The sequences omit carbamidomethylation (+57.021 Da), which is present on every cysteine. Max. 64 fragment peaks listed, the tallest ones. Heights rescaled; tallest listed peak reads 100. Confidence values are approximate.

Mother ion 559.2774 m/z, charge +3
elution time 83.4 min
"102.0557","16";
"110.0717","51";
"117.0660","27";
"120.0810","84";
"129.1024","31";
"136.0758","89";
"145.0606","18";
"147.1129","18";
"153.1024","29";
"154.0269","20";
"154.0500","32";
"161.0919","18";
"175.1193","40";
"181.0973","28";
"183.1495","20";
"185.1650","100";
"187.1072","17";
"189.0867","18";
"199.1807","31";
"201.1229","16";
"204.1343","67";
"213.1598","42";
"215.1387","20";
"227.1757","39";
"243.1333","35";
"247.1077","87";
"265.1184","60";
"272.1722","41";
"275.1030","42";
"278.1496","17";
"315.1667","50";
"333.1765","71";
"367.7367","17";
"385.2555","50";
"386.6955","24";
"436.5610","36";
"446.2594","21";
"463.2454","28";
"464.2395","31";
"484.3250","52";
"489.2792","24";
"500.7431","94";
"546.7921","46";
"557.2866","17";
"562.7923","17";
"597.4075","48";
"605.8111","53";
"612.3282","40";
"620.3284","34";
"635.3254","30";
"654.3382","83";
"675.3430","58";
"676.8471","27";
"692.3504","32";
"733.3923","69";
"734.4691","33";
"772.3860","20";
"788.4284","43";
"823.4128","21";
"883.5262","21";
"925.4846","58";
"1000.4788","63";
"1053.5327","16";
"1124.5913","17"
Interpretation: EYGSFDNEHLVLPR
Match probability: 99%
Molecular formula: C75H110N20O24
Monoisotopic mass: 1674.8002 Da
Intensity explained: 30%
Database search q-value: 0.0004
Cleavage: one end was not made by the enzyme
Residues whose order the peaks leave open: E1-Y2, G3-S4, N7-E8
Annotated peaks: y1 +R 175.1193, y2 +P 272.1722, y3 +L 385.2555, y4 +V 484.3250, y5 +L 597.4075, y6 +H 734.4691, y6++ 367.7367, y8++ +NE 489.2792, y9++ +D 546.7921, y10++ +F 620.3284, y12++ +GS 692.3504, b2-H2O 275.1030, a1 102.0557, a2 265.1184, H immonium 110.0717, F immonium 120.0810, Y immonium 136.0758

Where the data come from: Digest: trypsin. Which fragmentation method? HCD.